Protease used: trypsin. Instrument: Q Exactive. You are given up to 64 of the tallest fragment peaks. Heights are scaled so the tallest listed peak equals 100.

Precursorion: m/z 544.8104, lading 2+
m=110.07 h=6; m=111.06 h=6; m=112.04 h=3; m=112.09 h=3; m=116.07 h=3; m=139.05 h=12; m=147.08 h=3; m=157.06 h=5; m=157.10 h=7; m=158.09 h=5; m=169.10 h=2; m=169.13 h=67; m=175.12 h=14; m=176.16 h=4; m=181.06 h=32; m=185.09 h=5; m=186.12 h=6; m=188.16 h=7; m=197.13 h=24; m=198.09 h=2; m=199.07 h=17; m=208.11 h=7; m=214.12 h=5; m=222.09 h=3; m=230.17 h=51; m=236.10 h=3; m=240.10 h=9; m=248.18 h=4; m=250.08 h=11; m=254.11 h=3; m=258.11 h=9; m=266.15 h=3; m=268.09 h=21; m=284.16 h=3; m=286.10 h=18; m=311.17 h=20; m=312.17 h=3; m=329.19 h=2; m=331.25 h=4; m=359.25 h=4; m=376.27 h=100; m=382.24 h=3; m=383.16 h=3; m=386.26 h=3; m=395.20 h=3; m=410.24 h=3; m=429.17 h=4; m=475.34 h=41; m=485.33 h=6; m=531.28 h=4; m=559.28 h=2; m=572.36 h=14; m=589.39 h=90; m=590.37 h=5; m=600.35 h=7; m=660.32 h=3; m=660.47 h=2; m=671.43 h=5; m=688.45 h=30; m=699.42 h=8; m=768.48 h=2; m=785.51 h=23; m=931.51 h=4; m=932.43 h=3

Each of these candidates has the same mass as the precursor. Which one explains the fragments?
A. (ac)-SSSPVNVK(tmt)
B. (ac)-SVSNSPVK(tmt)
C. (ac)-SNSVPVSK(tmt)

Answer: A

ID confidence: very high
Interpreted peaks:
int(SP-CO): 157.10
int(PV-CO): 169.13
int(SP): 185.09
int(VN-CO): 186.12
int(PV): 197.13
b2-H2O: 199.07
int(VN): 214.12
whole tag: 230.17
int(SPV-H2O): 266.15
int(SPV): 284.16
b3-H2O: 286.10
int(PVN): 311.17
y1-NH3: 359.25
y1: 376.27
b4-H2O: 383.16
int(PVNV): 410.24
y2: 475.34
y3-NH3: 572.36
y3: 589.39
y4-NH3: 671.43
y4: 688.45
y5-NH3: 768.48
y5: 785.51